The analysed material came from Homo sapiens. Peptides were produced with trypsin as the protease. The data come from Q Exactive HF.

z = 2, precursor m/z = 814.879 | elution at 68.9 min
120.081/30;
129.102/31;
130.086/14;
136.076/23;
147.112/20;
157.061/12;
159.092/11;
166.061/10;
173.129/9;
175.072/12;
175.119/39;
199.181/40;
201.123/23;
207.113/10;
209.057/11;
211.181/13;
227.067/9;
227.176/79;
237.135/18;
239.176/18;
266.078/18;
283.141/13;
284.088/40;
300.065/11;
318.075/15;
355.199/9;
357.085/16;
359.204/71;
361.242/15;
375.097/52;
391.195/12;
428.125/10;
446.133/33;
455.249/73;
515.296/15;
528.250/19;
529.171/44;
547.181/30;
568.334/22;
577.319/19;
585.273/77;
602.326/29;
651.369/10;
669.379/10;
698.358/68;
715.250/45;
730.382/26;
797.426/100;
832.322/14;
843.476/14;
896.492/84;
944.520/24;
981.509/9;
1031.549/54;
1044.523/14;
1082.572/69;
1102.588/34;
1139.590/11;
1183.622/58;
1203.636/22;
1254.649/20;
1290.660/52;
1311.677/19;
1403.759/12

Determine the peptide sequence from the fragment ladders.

Precursor m/z 814.879, charge 2+, neutral mass 1627.743 Da.

y fragments, read from the C-terminus, starting with one water and one proton (19.018):
y1 175.119: +156.101 = R
y3 391.195: +216.076 = a gap consistent with D + T, or E + S
y4 528.250: +137.055 = H
y5 585.273: +57.023 = G
y6 698.358: +113.085 = L/I
y7 797.426: +99.068 = V
y8 896.492: +99.066 = V
y9 1082.572: +186.080 = W
y10 1183.622: +101.050 = T
y11 1254.649: +71.027 = A
y12 1311.677: +57.028 = G
End of the y ladder to MH+: 317.07 = an open gap

b series from the N-terminal end, starting value H+ (1.007):
b? 318.075: +317.068 = an open gap
b? 375.097: +57.022 = G
b? 446.133: +71.036 = A
b? 547.181: +101.048 = T
b? 832.322: +285.141 = a gap consistent with E + R, or V + W

Partial sequence: [317.068]GATWVVLGH[216.076]R. Leu and Ile weigh the same, so both are written L.

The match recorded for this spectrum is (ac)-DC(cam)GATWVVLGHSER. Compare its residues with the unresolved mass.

The gap of 317.068 is (ac)-DC(cam), calculated 317.068.
The gap of 216.076 is SE, calculated 216.075.
Peptide mass: 1627.741 Da (calculated).

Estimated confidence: high
Fragment assignments: 175.12 (y1) | 391.20 (y3) | 528.25 (y4) | 585.27 (y5) | 698.36 (y6) | 797.43 (y7) | 896.49 (y8) | 1082.57 (y9) | 1183.62 (y10) | 1254.65 (y11) | 1311.68 (y12) | 318.08 (b2) | 375.10 (b3) | 446.13 (b4) | 547.18 (b5) | 832.32 (b7) | 300.07 (b2-H2O) | 357.09 (b3-H2O) | 428.13 (b4-H2O) | 529.17 (b5-H2O) | 715.25 (b6-H2O) | 159.09 (imm. W)